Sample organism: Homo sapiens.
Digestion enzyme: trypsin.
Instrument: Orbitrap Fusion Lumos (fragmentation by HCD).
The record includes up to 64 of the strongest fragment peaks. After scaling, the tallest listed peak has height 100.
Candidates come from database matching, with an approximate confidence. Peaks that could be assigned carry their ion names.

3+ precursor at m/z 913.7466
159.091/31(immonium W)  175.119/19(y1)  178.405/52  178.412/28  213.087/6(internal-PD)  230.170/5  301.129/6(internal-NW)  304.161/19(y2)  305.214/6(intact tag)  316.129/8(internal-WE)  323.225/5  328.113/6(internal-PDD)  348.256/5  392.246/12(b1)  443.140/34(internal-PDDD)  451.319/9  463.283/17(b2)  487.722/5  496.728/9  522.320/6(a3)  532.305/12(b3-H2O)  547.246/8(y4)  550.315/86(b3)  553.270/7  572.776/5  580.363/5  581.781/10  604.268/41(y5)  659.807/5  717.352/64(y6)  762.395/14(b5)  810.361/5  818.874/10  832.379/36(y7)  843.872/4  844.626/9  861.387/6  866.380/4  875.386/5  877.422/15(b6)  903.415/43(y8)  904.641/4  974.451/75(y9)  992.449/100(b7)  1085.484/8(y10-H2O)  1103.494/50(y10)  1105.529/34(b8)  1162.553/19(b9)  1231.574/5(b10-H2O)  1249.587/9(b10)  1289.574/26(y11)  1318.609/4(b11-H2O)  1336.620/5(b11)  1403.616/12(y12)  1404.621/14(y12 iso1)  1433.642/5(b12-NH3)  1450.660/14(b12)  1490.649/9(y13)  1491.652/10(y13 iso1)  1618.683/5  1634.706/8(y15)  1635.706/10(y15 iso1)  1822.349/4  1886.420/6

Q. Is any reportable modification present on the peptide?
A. Yes. To be listed: a TMTpro tag on the N-terminus.

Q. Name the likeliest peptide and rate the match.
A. [TMTpro]-SASPDDDLGSSNWEAADLGNEER, secure, 99%